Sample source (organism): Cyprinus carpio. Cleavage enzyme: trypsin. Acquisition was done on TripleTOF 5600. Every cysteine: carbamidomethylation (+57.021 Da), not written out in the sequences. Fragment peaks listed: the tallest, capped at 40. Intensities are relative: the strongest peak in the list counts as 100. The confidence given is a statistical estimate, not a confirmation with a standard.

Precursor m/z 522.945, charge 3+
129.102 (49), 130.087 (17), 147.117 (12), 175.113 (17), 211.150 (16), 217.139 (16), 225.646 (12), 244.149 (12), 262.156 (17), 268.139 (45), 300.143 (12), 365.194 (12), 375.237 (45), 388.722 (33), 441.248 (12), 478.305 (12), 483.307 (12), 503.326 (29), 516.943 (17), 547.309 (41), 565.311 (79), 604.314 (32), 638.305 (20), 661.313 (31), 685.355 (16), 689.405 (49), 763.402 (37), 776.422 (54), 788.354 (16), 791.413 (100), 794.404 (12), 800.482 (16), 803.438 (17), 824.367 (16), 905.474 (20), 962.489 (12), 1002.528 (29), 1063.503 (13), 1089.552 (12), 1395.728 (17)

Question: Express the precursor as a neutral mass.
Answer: Using (m/z − 1.00728) × 3, the mass is 1565.813 Da.

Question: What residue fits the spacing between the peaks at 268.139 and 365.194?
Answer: Gap 97.055: proline (P), residue mass 97.053.

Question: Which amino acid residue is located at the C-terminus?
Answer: Arginine, i.e. R.

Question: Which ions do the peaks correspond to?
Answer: 375.24 (y(3)) | 503.33 (y(4)) | 689.41 (y(6)) | 776.42 (y(7)) | 388.72 (y(7) 2+) | 905.47 (y(8)) | 1002.53 (y(9)) | 1089.55 (y(10)) | 268.14 (b(2)) | 365.19 (b(3)) | 565.31 (b(5)) | 791.41 (b(7)) | 547.31 (b(5)-H2O) | 516.94 (precursor-H2O 3+)

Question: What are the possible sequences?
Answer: (-17.03)-QRPISPESGEKLSR, probability 0.99

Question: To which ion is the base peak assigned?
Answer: Assignment for m/z 791.413: b(7), i.e. the first 7 residues (QRPISPE), charge 1+.

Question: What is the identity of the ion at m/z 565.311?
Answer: The identity of the m/z 565.311 peak is b(5): the first 5 residues (QRPIS), charge 1+.